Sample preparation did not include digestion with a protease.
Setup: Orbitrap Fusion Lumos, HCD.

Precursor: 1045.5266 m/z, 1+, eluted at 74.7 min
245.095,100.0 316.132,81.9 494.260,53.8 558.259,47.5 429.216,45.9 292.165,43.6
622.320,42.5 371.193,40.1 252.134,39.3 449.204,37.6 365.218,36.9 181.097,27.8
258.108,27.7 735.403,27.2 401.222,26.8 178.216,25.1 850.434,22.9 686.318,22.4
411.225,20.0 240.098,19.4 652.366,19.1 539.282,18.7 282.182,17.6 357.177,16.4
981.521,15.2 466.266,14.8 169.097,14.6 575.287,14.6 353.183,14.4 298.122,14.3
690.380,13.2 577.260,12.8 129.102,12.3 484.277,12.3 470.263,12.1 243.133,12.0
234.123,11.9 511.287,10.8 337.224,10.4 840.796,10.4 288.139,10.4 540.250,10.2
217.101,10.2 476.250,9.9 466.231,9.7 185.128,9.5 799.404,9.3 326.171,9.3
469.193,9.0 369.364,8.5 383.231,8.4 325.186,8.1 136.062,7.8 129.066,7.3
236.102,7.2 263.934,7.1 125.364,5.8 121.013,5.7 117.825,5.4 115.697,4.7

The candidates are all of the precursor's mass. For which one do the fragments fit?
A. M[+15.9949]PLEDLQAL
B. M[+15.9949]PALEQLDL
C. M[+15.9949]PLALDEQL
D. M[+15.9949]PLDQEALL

The answer is B.

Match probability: 99%
Annotation: b2 = 245.095, b3 = 316.132, b4 = 429.216, b5 = 558.259, b6 = 686.318, b7 = 799.404, y4-H2O = 470.263, b2-CH4SO = 181.097, b3-CH4SO = 252.134, b4-CH4SO = 365.218, b5-CH4SO = 494.260, b5-H2O = 540.250, b6-CH4SO = 622.320, b7-CH4SO = 735.403, b8-CH4SO = 850.434, a2 = 217.101, a3 = 288.139, a4 = 401.222, p-CH4SO = 981.521, int PAL = 282.182, int LEQ-H2O = 353.183, int QLD = 357.177, int LEQ = 371.193, int PALE = 411.225, int LEQL = 484.277, int PALEQ = 539.282, int PALEQL = 652.366